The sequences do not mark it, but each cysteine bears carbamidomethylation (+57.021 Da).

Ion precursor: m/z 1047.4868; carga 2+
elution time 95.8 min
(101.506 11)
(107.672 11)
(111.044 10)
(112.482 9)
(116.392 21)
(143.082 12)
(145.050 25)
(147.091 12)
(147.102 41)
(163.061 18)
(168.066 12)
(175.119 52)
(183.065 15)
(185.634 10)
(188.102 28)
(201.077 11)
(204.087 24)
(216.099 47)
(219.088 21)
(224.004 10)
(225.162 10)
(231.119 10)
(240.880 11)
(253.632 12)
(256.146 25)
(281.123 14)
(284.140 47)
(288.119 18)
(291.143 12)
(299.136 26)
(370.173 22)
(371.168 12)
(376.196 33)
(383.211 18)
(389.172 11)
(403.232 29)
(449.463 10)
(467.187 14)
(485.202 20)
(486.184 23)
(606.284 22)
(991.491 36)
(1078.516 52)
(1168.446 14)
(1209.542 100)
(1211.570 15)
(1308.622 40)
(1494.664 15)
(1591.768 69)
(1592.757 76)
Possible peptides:
1. NTTADPWVMSGTQVTEGSGR | fairly confident, 90%
Mods: none
Monoisotopic mass: 2092.9484 Da
Precursor error: +5.1 ppm
Matched intensity: 56%
Source protein: Calcium-transporting ATPase (CHLRE_09g388850v5, A0A2K3DDM4)
Position in protein: 229-248
Taxon: Chlamydomonas reinhardtii
Measured neutral mass: 2092.959 Da
Annotation: 175.119 -> y1 | 376.196 -> y4 | 606.284 -> y6 | 991.491 -> y10 | 1078.516 -> y11 | 1209.542 -> y12 | 1308.622 -> y13 | 1591.768 -> y15 | 216.099 -> b2 | 299.136 -> b3-H2O | 370.173 -> b4-H2O | 485.202 -> b5-H2O | 486.184 -> b5-NH3 | 188.102 -> a2 | 231.119 -> internal VM | 256.146 -> internal PW-CO | 284.140 -> internal PW | 288.119 -> internal TAD | 383.211 -> internal PWV

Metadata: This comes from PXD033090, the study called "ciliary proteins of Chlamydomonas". The sample was sourced from Chlamydomonas reinhardtii. Sample details: strain: 21gr (CC-1690, mt+); genotype: wild type; material: cilia. Proteins were cut into peptides with trypsin. Note that the data were acquired on Q Exactive HF with HCD fragmentation.